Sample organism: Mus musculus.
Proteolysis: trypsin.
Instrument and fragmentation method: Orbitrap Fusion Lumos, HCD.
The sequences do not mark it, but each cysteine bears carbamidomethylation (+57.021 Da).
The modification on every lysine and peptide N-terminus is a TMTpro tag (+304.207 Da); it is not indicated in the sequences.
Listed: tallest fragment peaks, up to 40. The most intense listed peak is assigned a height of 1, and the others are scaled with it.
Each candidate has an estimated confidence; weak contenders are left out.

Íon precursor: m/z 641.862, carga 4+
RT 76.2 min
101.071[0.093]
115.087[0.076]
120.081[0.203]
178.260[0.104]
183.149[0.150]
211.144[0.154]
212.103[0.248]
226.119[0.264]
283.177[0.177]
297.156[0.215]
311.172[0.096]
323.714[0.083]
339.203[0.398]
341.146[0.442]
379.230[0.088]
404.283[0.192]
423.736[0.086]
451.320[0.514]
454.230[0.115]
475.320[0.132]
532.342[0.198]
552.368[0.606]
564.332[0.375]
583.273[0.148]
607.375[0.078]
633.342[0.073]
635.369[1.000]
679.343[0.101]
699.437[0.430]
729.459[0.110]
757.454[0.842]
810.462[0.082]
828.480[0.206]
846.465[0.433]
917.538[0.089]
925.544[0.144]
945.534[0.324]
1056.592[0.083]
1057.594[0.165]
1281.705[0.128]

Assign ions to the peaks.
101.071  imm. Q
120.081  imm. F
183.149  int. PL-CO
211.144  int. PL
212.103  int. PGG
226.119  int. QP
297.156  int. AAPG
311.172  int. PGGV
339.203  int. PLQ
341.146  int. PQD
451.320  y1
454.230  int. PQDL
552.368  y2
564.332  b3
583.273  int. PQDLE
607.375  a4
635.369  b4
679.343  int. PLQPQD
699.437  y3
828.480  y4
846.465  b7
917.538  a8
945.534  b8
1056.592  y6
1281.705  y8

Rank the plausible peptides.
TSAAPGGVPLQPQDLEFTK
Match confidence: 0.99

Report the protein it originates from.
Cytochrome b-c1 complex subunit 2, mitochondrial (Uqcrc2, Q9DB77), residues 24 to 42.

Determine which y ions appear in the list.
y1, y2, y3, y4, y6 and y8.

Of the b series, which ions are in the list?
b3, b4, b7 and b8.